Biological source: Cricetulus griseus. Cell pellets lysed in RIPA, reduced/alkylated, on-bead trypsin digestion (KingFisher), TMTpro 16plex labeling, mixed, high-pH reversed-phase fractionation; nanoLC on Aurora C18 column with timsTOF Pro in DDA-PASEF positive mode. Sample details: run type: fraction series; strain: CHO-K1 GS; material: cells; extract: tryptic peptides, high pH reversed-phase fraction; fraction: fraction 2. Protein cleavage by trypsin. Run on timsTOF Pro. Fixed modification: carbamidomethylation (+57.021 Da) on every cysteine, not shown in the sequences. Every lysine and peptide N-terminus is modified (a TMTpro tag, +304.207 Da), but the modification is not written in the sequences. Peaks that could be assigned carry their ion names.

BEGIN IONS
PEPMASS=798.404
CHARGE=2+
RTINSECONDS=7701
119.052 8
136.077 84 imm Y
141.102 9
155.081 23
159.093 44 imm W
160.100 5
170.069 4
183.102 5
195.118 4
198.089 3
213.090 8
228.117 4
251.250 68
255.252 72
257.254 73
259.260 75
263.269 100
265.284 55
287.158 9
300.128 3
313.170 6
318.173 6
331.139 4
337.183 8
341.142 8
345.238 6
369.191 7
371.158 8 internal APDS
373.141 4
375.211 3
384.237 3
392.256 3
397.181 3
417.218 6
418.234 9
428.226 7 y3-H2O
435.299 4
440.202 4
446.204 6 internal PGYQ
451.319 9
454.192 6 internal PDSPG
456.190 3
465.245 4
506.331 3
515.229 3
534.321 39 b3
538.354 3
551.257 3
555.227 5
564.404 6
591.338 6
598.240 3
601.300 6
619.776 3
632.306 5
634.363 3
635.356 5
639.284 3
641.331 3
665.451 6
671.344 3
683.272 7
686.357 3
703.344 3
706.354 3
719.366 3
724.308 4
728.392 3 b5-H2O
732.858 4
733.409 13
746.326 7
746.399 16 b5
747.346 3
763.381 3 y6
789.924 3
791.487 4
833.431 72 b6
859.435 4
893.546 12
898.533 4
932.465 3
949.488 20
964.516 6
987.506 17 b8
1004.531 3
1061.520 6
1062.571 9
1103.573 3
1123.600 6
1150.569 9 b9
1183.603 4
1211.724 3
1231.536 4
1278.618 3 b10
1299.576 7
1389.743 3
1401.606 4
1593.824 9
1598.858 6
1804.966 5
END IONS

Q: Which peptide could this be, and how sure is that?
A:
1. SAAPDSPGYQWL (0.99)

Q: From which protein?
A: histone acetyltransferase (H671_7g18510, A0A061HXP4), residues 1911 to 1922 (not unique: other genes encoding it, 1).